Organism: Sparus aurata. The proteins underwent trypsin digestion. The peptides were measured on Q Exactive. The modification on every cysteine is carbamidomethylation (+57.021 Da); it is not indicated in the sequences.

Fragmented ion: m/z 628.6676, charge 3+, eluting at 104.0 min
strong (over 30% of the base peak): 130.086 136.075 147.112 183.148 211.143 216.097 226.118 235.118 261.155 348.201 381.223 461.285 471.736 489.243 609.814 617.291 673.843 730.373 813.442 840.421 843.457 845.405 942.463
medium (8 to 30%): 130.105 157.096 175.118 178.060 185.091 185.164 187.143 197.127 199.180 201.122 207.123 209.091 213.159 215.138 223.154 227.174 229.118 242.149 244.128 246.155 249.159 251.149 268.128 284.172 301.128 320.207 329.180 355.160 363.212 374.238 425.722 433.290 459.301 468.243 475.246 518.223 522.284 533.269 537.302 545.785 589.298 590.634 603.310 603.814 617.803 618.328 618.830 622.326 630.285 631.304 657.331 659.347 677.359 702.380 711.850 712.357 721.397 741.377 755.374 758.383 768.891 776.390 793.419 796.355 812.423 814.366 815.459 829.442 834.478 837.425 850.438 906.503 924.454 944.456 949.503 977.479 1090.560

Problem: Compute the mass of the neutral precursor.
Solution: 1882.981 Da. Working: subtract the proton mass 1.00728 from the m/z, then multiply by 3.

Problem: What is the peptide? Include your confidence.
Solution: LPAGEYVIVPSTFEPHK
Match confidence: 99%
Close rivals: none

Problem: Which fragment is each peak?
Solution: {"130.086": "y1-NH3", "136.075": "immonium Y", "147.112": "y1", "183.148": "a2", "211.143": "b2", "226.118": "internal PAG", "284.172": "y2", "355.160": "internal PAGE", "363.212": "y3-H2O", "381.223": "y3", "468.243": "b5", "471.736": "y8 2+", "518.223": "internal PAGEY", "603.310": "a6", "617.291": "internal PAGEYV", "618.830": "y11-NH3 2+", "631.304": "b6", "657.331": "y5", "702.380": "a7", "712.357": "b7-H2O", "730.373": "b7", "758.383": "y6", "815.459": "a8", "837.425": "y15 2+", "843.457": "b8", "845.405": "y7", "924.454": "y8-H2O", "942.463": "y8"}
Probably mixed in: AREPPALDVVIFDGVRK/3 at m/z 628.02, with y4 459.301, b6 622.326, y6 721.397, y7 834.478, b8 850.438, b9 949.503